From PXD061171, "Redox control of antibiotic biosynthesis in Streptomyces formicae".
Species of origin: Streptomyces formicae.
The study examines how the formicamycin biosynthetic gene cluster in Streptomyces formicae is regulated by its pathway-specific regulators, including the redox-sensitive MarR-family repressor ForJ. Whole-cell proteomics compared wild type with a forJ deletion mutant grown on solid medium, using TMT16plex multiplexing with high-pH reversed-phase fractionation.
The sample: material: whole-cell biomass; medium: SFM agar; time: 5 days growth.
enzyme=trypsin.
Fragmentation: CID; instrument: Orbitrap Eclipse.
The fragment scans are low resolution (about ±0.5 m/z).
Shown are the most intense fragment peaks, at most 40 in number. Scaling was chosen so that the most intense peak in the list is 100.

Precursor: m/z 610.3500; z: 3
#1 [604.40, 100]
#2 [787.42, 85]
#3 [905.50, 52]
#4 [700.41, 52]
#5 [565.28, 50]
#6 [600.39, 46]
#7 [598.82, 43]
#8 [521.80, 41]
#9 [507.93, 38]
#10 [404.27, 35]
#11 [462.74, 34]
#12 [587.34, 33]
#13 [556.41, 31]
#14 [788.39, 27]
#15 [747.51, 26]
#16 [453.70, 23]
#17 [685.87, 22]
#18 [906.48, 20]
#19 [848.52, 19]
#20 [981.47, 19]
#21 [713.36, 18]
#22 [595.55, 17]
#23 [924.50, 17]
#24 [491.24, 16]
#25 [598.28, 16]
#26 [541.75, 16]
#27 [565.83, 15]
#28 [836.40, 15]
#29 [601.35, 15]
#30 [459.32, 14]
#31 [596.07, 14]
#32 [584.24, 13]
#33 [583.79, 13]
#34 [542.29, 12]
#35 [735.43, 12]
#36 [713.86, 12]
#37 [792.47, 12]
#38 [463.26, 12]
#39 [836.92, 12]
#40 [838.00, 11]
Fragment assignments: 604.40 precursor-H2O 3+, 787.42 y7, 905.50 b6, 700.41 y6, 565.28 b8 2+, 600.39 b3, 521.80 b7 2+, 404.27 b1, 462.74 y8 2+, 587.34 y5, 556.41 b8-H2O 2+, 788.39 y7 isotope, 747.51 b4, 685.87 b10 2+, 906.48 b6 isotope, 848.52 b5, 981.47 y9, 713.36 y13 2+, 924.50 y8, 491.24 y9 2+, 541.75 y10 2+, 601.35 b3 isotope, 459.32 y4, 735.43 b11 2+, 792.47 b12 2+
Rank 1: [TMTpro]-VPVFTGHSLQVNAR
Estimated probability: 99%
Monoisotopic mass: 1828.0280 Da
Error: +0.1 ppm
Protein: Aspartate-semialdehyde dehydrogenase (asd, A0A291Q8I2)
Position in protein: 243-256
Residues the ladder does not order: P2-V3, A13-R14